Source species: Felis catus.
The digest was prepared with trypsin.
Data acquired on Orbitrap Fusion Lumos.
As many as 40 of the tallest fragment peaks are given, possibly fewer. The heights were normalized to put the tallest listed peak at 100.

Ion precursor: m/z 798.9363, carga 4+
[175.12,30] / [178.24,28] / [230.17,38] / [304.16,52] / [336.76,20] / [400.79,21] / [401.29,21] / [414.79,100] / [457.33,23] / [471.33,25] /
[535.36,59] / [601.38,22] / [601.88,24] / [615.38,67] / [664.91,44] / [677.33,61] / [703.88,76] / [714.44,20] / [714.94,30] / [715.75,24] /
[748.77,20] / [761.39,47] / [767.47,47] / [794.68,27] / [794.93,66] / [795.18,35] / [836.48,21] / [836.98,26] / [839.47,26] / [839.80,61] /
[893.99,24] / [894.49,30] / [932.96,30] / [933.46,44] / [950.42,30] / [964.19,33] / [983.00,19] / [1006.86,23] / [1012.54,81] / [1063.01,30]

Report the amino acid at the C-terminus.
Arginine, symbol R.

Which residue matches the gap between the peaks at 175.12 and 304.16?
That is a gap of 129.04, so it matches glutamate (E) (residue mass 129.04).

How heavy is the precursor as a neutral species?
M = (m/z − 1.00728) × 4 = 3191.716 Da.

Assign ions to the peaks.
y1 at 175.12; tag ion at 230.17; y2 at 304.16; b3++ at 414.79; internal K(tmt)V at 457.33; b4++ at 471.33; b5++ at 535.36; b6++ at 615.38; b7++ at 664.91; y5 at 677.33; y10++ at 703.88; b8++ at 714.44; b8++ iso1 at 714.94; y11++ at 761.39; precursor-NH3++++ at 794.68; precursor-NH3++++ iso1 at 794.93; precursor-NH3++++ iso2 at 795.18; b10++ at 836.48; b10++ iso1 at 836.98; b16+++ at 839.47; b16+++ iso1 at 839.80; b11++ at 893.99; b11++ iso1 at 894.49; y14++ at 932.96; y14++ iso1 at 933.46; y8 at 950.42

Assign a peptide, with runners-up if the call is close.
1) (tmt)-K(tmt)LQIQC(cam)VVEDDK(tmt)VGTDMLEER (near certain, 99%)

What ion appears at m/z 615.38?
The signal at m/z 615.38 corresponds to b6++, namely the first 6 residues (KLQIQC), charge 2+.